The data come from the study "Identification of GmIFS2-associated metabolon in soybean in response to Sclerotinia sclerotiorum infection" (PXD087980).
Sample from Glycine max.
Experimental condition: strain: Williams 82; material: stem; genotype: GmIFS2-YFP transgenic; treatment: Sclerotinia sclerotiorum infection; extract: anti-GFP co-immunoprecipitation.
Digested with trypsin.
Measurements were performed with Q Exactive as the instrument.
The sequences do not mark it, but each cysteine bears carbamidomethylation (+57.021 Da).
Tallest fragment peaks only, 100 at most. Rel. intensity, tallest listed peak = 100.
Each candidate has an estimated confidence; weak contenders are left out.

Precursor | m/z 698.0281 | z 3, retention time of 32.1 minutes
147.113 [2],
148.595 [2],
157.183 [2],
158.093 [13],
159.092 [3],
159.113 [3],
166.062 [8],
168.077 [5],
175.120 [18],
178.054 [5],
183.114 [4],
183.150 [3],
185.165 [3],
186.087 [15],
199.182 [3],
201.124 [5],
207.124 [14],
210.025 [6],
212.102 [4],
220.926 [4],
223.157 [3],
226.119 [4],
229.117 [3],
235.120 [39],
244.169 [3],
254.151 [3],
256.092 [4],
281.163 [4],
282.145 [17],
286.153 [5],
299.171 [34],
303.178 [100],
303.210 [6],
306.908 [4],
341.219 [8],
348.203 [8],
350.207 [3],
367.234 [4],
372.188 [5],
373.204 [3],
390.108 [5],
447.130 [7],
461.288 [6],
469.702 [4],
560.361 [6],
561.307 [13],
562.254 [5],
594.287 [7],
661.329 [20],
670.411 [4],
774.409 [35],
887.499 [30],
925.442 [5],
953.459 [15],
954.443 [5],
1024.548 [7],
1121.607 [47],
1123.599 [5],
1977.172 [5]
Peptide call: QGLLCGGDGLPHLIVSGDQR, firm, 99%
PTMs: only the fixed ones | Intensity explained: 76% | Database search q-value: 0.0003 | Source protein: Photosystem I reaction center subunit III (LOC100807732, A0A0R4J389) | Residues: 129-148 | Species: Glycine max | Stretches of unproven order: Q1-G2, L4-L10, S16-D18
Ion assignments:
y2: 303.178
y10: 1121.607
internal PH: 235.120
y7: 774.409
b3: 299.171
y8: 887.499
y6: 661.329
y1: 175.120
b3-17: 282.145
b2: 186.087
b10-18: 953.459
internal PH-28: 207.124
y10^2+: 561.307
a2: 158.093
internal LPH: 348.203
y9: 1024.548
b12-18^2+: 594.287
internal LPHL: 461.288
y5: 562.254
b10-17: 954.443
internal CGGD: 390.108
y2-17: 286.153
b2-18: 168.077
b3-18: 281.163